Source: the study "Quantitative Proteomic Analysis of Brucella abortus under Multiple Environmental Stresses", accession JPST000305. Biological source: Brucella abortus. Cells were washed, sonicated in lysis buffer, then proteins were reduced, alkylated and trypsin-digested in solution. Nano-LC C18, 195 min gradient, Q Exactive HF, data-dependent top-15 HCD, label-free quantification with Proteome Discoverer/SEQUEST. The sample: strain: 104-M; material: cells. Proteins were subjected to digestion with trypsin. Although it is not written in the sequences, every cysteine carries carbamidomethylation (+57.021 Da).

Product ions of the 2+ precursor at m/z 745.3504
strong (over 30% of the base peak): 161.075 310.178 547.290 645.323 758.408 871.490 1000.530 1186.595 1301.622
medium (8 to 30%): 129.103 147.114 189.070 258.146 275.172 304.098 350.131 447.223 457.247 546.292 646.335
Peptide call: GMDGEEILSTFYK
Estimated probability: 0.99
PTMs: none
Formula: C66H100N14O23S
Monoisotopic mass: 1488.6806 Da
Precursor mass error: +3.8 ppm
Explained intensity: 75%
Backbone bonds with an ion: 9 of 12
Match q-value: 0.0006
Precursor neutral mass: 1488.686 Da
Termini: one end was not made by the enzyme
Assignments:
  129.103 y1-H2O
  147.114 y1
  161.075 a2
  189.070 b2
  304.098 b3
  310.178 y2
  457.247 y3
  645.323 y5
  758.408 y6
  871.490 y7
  1000.530 y8
  1186.595 y10
  1301.622 y11